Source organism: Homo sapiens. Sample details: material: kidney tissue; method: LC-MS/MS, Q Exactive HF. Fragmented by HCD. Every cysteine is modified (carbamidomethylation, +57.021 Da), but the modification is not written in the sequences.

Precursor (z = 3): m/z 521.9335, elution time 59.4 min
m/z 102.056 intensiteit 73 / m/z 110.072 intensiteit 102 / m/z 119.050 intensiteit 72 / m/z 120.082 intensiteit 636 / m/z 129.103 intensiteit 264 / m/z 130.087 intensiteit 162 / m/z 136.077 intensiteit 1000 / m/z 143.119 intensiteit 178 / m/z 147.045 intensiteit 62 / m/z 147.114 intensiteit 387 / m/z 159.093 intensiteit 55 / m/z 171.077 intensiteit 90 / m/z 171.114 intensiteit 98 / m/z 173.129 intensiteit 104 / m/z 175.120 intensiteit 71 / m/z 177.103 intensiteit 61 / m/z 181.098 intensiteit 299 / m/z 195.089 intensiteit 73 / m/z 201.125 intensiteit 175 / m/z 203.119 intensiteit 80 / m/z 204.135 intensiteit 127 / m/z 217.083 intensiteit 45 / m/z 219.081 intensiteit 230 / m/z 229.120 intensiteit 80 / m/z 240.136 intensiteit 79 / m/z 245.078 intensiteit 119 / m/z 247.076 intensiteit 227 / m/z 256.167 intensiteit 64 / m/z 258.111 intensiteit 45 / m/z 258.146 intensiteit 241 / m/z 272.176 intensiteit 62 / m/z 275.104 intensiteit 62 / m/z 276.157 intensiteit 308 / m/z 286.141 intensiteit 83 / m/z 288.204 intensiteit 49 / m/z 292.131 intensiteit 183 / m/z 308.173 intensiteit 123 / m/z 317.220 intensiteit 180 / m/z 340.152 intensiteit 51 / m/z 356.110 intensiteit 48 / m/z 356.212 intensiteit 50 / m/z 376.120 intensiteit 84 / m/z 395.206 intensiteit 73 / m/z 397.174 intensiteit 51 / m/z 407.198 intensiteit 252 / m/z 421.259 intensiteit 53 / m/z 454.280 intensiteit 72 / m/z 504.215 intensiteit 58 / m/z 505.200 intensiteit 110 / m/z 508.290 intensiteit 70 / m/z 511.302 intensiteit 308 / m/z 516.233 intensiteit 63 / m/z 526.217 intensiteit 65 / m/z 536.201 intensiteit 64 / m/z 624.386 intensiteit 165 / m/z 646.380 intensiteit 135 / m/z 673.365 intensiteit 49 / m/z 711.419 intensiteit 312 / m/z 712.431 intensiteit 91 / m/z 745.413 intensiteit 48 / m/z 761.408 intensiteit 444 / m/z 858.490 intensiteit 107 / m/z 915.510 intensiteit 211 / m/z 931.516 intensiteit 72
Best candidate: YQEDLGFSLGHLGK
Confidence: 0.99
Modifications: none | Chemical formula: C71H106N18O22 | Precursor mass error: +3.7 ppm | Matched intensity: 64% | From protein: U4/U6 small nuclear ribonucleoprotein Prp31 (PRPF31, Q8WWY3) | Position in protein: 388-401 | Measured neutral mass: 1562.779 Da
Fragment annotation:
y1+: 147.114
y2+: 204.135
y3+: 317.220
y4+: 454.280
y5+: 511.302
y6+: 624.386
y7+: 711.419
y7++: 356.212
y8+: 858.490
y9+: 915.510
b2+: 292.131
b4+: 536.201
y1-H2O+: 129.103
y1-NH3+: 130.087
b2-NH3+: 275.104
internal LG-CO: 143.119
internal LG: 171.114
internal SL-CO: 173.129
internal GH: 195.089
internal SL: 201.125
internal ED-CO: 217.083
internal DL: 229.120
internal SLG-H2O: 240.136
internal ED: 245.078
internal QE: 258.111
internal SLG: 258.146
internal DLG: 286.141
internal LGH: 308.173
internal SLGH: 395.206
internal LGHL: 421.259
Imm-E: 102.056
Imm-H: 110.072
Imm-F: 120.082
Imm-Y: 136.077